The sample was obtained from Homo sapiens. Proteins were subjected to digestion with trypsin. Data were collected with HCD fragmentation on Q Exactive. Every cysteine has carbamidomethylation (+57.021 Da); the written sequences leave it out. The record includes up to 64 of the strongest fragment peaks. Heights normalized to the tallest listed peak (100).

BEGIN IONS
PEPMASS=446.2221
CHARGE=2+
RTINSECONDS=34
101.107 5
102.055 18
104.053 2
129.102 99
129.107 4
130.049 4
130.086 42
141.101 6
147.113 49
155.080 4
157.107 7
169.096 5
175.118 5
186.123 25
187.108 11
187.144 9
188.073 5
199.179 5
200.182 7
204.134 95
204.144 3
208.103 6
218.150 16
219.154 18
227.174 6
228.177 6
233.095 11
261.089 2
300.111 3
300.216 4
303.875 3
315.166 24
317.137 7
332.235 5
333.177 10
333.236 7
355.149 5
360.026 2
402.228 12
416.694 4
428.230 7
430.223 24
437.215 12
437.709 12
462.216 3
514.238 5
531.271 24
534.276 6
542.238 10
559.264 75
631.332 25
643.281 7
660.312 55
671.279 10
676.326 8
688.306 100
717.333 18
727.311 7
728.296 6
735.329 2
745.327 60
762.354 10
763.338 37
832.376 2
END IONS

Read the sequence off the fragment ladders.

The uncharged mass of the precursor at m/z 446.2221 (2+) is 890.430 Da.

y series (read from the C-terminus; start 19.018, water plus a proton):
y1 147.113: +128.095 = K
y2 204.134: +57.021 = G
y3 333.177: +129.043 = E
y4 462.216: +129.039 = E
y6 735.329: +273.113 = maybe C(+57.02) + L/I, or S + W; order not shown
Going from the last y ion to the whole peptide (MH+): 156.11 = R

With a proton (1.007) as the starting point, the b ladder from the N-terminus reads:
b2 317.137: +316.130 = maybe C(+57.02) + R; order not shown
b3 430.223: +113.086 = L/I
b4 559.264: +129.041 = E
b5 688.306: +129.042 = E
b6 745.327: +57.021 = G
Final b -> MH+ less water: 128.10 = K

b 317.137 plus y 735.329 differs from the neutral mass plus two protons by 160.02 = C(+57.02)

The match is the peptide RCLEEGK. Its calculated mass is 890.428 Da. These steps cannot tell L from I.

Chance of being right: 99%
Fragment assignments:
101.107,Imm-K
102.055,Imm-E
129.102,y1-H2O
130.086,y1-NH3
147.113,y1
186.123,y2-H2O
187.108,y2-NH3
204.134,y2
300.111,b2-NH3
315.166,y3-H2O
317.137,b2
333.177,y3
402.228,a3
430.223,b3
437.215,parent-H2O^2+
437.709,parent-NH3^2+
462.216,y4
531.271,a4
542.238,b4-NH3
559.264,b4
660.312,a5
671.279,b5-NH3
688.306,b5
717.333,a6
727.311,b6-H2O
728.296,b6-NH3
735.329,y6
745.327,b6